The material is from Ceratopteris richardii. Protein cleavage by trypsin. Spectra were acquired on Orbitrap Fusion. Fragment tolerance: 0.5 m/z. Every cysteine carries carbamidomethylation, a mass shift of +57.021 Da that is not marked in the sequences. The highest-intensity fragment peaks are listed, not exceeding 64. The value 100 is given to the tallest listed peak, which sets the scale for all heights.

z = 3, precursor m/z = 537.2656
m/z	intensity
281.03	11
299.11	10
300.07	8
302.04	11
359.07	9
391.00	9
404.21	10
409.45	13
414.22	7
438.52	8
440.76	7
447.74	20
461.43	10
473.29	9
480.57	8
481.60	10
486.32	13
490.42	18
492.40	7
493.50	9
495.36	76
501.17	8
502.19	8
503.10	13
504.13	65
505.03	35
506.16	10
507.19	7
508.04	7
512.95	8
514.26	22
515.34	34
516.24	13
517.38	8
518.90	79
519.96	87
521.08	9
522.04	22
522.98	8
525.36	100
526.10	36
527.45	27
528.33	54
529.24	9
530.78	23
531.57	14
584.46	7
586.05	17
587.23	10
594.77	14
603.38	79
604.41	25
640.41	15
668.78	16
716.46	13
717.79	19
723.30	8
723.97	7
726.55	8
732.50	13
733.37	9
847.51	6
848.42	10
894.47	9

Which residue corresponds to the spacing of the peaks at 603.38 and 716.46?
The interval measures 113.08 and matches leucine or isoleucine (L/I), residue mass 113.08.

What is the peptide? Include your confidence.
GTPHVEGDTLAQEQK, probability 99%

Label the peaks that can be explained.
y3 = 404.21; y7^2+ = 409.45; b9^2+ = 447.74; b5 = 492.40; y9^2+ = 495.36; b10^2+ = 504.13; y4-H2O = 514.26; y5 = 603.38; y5 M+1 = 604.41; y6 = 716.46; y13^2+ = 726.55; b14^2+ = 732.50; b9 = 894.47

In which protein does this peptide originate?
Uncharacterized protein (KP509_07G019100, A0A8T2UCG8), residues 1874 to 1888.

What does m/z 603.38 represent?
The annotation at m/z 603.38 is y5, which stands for the last 5 residues (AQEQK), charge 1+.

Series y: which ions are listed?
y3, y5, y6, y7, y9 and y13.